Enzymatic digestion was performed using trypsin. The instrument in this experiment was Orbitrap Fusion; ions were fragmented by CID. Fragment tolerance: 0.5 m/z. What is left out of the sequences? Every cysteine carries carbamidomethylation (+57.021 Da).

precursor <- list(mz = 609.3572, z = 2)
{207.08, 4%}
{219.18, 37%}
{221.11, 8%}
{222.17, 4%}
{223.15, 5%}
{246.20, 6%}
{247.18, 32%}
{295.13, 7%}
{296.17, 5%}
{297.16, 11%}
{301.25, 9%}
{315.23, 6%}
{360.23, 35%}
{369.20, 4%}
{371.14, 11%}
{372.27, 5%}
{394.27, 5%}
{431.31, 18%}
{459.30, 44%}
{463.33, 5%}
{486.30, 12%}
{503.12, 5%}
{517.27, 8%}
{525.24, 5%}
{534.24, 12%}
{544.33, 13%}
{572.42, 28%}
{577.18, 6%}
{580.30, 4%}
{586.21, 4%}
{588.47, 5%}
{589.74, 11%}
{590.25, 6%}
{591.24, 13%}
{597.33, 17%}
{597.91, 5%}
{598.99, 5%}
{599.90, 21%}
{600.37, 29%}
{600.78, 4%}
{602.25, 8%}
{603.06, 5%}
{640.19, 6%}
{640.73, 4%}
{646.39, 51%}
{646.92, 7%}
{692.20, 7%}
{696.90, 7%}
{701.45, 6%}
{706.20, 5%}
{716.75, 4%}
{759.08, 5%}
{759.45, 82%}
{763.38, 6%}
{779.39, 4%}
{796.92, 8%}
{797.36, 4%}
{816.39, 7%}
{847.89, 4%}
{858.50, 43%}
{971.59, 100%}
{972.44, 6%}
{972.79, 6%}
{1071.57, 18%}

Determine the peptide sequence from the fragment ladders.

A neutral mass of 1216.700 Da follows from the precursor at m/z 609.3572 with charge 2+.

y series, C-terminal end first, starting from the mass of water plus a proton (19.018):
y2 246.20: +227.18 = maybe A + R, or K/Q + V, or L/I + N; order not shown
y(n) 517.27: +271.07 = maybe D + R; order not shown
y(n) 646.39: +129.12 = E
y(n) 759.45: +113.06 = L/I
y(n) 858.50: +99.05 = V
y(n) 971.59: +113.09 = L/I
What remains between the final y ion and the whole peptide (MH+)? 246.12 = maybe D + M, or F + V, or M(+15.99) + V; order not shown

b series, read from the N-terminus, starting from a proton (1.007):
b2 247.18: +246.17 = maybe D + M, or F + V, or M(+15.99) + V; order not shown
b3 360.23: +113.05 = L/I
b4 459.30: +99.07 = V
b5 572.42: +113.12 = L/I
b6 701.45: +129.03 = E
b7 816.39: +114.94 = D
b(n) 1071.57: +255.18 = maybe R + V; order not shown
From the last b ion to the whole peptide (MH+, less water): 128.13 = K/Q

Given the precursor mass, the b ion at 816.39 and the y ion at 246.20 break bonds that are 156.12 apart: maybe R, or G + V; order not shown
Given the precursor mass, the b ion at 1071.57 and the y ion at 246.20 break bonds that are 99.06 apart: V

Reading, N- to C-terminus: (246.17 Da)LVLED(156.12 Da)V(K/Q) (unresolved stretches are given as masses). Read L as L or I.

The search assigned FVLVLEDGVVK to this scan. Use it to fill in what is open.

246.17 = FV (calculated 246.137)
156.12 = GV (calculated 156.090)
Total: 1216.707 Da calculated, 1216.700 Da from the precursor.

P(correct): 99%
Peak annotations:
y2	246.20
y5	517.27
y6	646.39
y7	759.45
y8	858.50
y9	971.59
y9++	486.30
b2	247.18
b3	360.23
b4	459.30
b5	572.42
b6	701.45
b7	816.39
b10	1071.57
a2	219.18
a4	431.31
a5	544.33
precursor-H2O++	600.37